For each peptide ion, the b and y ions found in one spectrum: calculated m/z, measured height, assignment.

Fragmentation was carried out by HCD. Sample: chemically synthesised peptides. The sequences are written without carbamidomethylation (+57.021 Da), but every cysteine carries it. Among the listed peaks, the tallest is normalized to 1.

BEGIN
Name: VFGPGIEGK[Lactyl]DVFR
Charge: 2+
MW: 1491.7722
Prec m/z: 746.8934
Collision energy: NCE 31
#m/z Abund assignment
175.119 0.493 y1
247.144 0.176 b2
304.166 0.128 b3
322.187 0.210 y2
397.214 0.125 y6^2
421.256 0.255 y3
458.240 0.017 b5
518.277 0.032 y8^2
536.283 0.179 y4
586.303 0.015 b11^2
595.314 0.812 y10^2
623.825 0.325 y11^2
697.359 0.090 y12^2
700.366 0.026 b7
736.399 0.097 y5
757.388 0.041 b8
793.420 0.799 y6
922.463 1.000 y7
1035.547 0.195 y8
1072.531 0.072 b10
1092.568 0.378 y9
1171.599 0.007 b11
1189.621 0.232 y10
1246.643 0.427 y11
1393.711 0.015 y12
END

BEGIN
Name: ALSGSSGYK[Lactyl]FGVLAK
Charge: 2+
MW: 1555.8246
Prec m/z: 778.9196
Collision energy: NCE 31
#m/z Abund assignment
147.113 0.943 y1
185.128 1.000 b2
218.150 0.457 y2
272.160 0.457 b3
329.182 0.527 b4
331.234 0.699 y3
416.214 0.117 b5
417.758 0.020 y7^2
430.302 0.094 y4
462.227 0.324 b9^2
487.324 0.689 y5
499.289 0.162 y8^2
527.800 0.043 y9^2
560.267 0.006 b7
571.316 0.118 y10^2
634.392 0.743 y6
670.348 0.012 b13^2
686.859 0.121 y13^2
723.331 0.016 b8
834.508 0.421 y7
923.447 0.046 b9
997.572 0.142 y8
1054.593 0.582 y9
1070.515 0.010 b10
1141.625 0.411 y10
1226.605 0.049 b12
1228.657 0.270 y11
1285.679 0.190 y12
1372.711 0.439 y13
1410.726 0.011 b14
END

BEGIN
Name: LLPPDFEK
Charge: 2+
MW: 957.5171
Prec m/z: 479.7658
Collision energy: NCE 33
#m/z Abund assignment
147.113 0.306 y1
227.175 0.139 b2
276.155 0.097 y2
318.155 0.081 y5^2
366.682 0.701 y6^2
423.224 0.129 y3
538.251 0.071 y4
635.304 0.669 y5
732.356 1.000 y6
845.440 0.008 y7
END

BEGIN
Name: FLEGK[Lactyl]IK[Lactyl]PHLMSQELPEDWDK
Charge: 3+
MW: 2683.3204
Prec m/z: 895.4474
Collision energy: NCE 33
#m/z Abund assignment
147.113 0.146 y1
261.160 0.513 b2
262.140 0.145 y2
447.224 0.028 b4
448.219 0.365 y3
516.238 0.025 y8^2
563.246 0.191 y4
623.783 0.025 y10^2
647.340 0.062 b5
692.289 0.046 y5
789.341 1.000 y6
814.375 0.179 y13^2
862.901 0.243 y14^2
902.425 0.183 y7
962.959 0.142 y15^2
1019.501 0.097 y16^2
1031.468 0.073 y8
1119.559 0.048 y17^2
1148.070 0.207 y18^2
1159.527 0.048 y9
1212.591 0.082 y19^2
1246.559 0.176 y10
1269.615 0.453 b20^2
1377.599 0.196 y11
1490.683 0.140 y12
1627.742 0.061 y13
1724.795 0.266 y14
END

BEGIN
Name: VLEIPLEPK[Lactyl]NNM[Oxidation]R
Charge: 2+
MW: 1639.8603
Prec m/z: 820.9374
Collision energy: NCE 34
#m/z Abund assignment
175.119 0.307 y1
213.160 0.984 b2
342.202 0.964 b3
424.208 0.078 y6^2
455.286 0.049 b4
593.798 0.145 y9^2
650.340 0.043 y10^2
847.409 0.581 y6
976.452 0.183 y7
1089.536 0.060 y8
1186.589 1.000 y9
END

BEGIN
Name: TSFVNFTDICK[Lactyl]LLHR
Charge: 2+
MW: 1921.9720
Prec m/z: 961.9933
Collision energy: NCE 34
#m/z Abund assignment
175.119 1.000 y1
189.087 0.284 b2
312.178 0.546 y2
336.155 0.599 b3
425.262 0.476 y3
435.224 0.148 b4
538.346 0.309 y4
549.267 0.091 b5
696.335 0.082 b6
738.462 0.280 y5
1227.651 0.157 y9
END

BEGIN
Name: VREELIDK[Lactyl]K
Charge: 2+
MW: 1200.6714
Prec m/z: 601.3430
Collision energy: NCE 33
#m/z Abund assignment
147.113 0.195 y1
256.177 0.021 b2
347.229 0.672 y2
385.219 0.015 b3
462.256 0.111 y3
514.262 0.077 b4
528.290 0.003 b8^2
551.809 0.007 y8^2
575.340 0.028 y4
627.346 0.118 b5
688.424 0.025 y5
740.430 0.166 b6
817.467 0.012 y6
855.457 1.000 b7
946.509 0.037 y7
1055.573 0.238 b8
END

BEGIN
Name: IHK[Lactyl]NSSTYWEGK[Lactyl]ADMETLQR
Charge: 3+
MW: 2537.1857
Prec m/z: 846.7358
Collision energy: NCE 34
#m/z Abund assignment
175.119 0.580 y1
251.150 0.161 b2
303.178 0.108 y2
416.262 0.119 y3
451.266 0.186 b3
517.309 0.257 y4
565.309 0.078 b4
595.285 0.040 b9^2
646.352 0.198 y5
652.341 0.068 b5
739.373 0.054 b6
777.392 0.388 y6
840.421 0.065 b7
892.419 0.697 y7
963.456 1.000 y8
1003.484 0.356 b8
1163.573 0.099 y9
1189.564 0.133 b9
1220.594 0.705 y10
1318.606 0.154 b10
1349.637 0.215 y11
1375.628 0.112 b11
1535.716 0.078 y12
END

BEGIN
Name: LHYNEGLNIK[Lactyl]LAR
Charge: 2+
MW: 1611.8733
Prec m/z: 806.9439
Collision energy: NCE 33
#m/z Abund assignment
175.119 0.112 y1
246.156 0.022 y2
251.150 0.713 b2
359.240 0.035 y3
414.206 0.231 b7^2
414.214 0.231 b3
528.257 0.032 b4
559.356 0.065 y4
657.299 0.028 b5
672.440 0.026 y5
714.321 0.020 b6
750.402 0.201 y12^2
786.483 0.097 y6
827.405 0.017 b7
899.567 0.041 y7
941.448 0.026 b8
956.589 0.294 y8
1054.532 0.016 b9
1085.631 0.162 y9
1199.674 0.517 y10
1254.648 0.015 b10
1362.738 1.000 y11
END